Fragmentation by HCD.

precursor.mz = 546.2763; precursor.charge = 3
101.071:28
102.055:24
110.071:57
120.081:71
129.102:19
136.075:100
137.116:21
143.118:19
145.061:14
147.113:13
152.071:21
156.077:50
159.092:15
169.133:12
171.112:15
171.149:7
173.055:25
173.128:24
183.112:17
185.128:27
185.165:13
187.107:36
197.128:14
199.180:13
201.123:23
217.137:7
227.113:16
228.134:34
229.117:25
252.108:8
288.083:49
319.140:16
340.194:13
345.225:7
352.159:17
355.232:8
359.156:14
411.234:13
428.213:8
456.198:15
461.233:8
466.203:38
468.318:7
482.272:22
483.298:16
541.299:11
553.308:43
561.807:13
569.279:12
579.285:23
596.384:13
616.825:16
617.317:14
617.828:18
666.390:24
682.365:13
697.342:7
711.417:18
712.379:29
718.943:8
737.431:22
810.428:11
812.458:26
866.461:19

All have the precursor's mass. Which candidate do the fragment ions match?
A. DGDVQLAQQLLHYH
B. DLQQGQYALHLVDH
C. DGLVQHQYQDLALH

A, DGDVQLAQQLLHYH. Matched b and y fragment ions: 9 for A, 2 for B and 3 for C.

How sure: 0.99
Peak labels: 101.071 (Q immonium), 110.071 (H immonium), 136.075 (Y immonium), 145.061 (a2), 156.077 (y1), 173.055 (b2), 288.083 (b3), 319.140 (y2), 355.232 (QLL internal), 456.198 (y3), 461.233 (y7-NH3 2+), 561.807 (y9 2+), 569.279 (y4), 617.317 (y10-NH3 2+), 682.365 (y5), 810.428 (y6)